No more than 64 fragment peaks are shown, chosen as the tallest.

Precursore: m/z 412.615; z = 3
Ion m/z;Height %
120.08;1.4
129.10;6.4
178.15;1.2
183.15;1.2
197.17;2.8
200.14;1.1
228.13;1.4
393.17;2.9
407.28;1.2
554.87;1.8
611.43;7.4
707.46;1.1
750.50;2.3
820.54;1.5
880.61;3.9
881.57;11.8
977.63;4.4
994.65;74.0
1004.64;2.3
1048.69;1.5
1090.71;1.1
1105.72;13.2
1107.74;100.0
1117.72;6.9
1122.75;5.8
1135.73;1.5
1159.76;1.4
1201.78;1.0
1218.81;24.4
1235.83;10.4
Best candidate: KLNIRPLLRL
Probability: 0.90
Calculated monoisotopic mass: 1234.8238 Da
Source protein: 116 kDa U5 small nuclear ribonucleoprotein component (EFTUD2, Q15029)
Peak assignments: LN-CO internal at 200.14, LN internal at 228.13, y5+ at 611.43, y6-NH3+ at 750.50, y7+ at 880.61, y8-NH3+ at 977.63, y8+ at 994.65, y9-NH3+ at 1090.71, y9+ at 1107.74, parent+ at 1235.83

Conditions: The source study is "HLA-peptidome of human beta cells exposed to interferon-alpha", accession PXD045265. The origin of the sample is Homo sapiens. The sample: strain: ECN90 beta-cell line; material: pancreatic beta cells; treatment: interferon-alpha; fraction: even HPLC fractions pool. These peptides were analyzed without prior protease digestion. Source instrument: Q Exactive HF.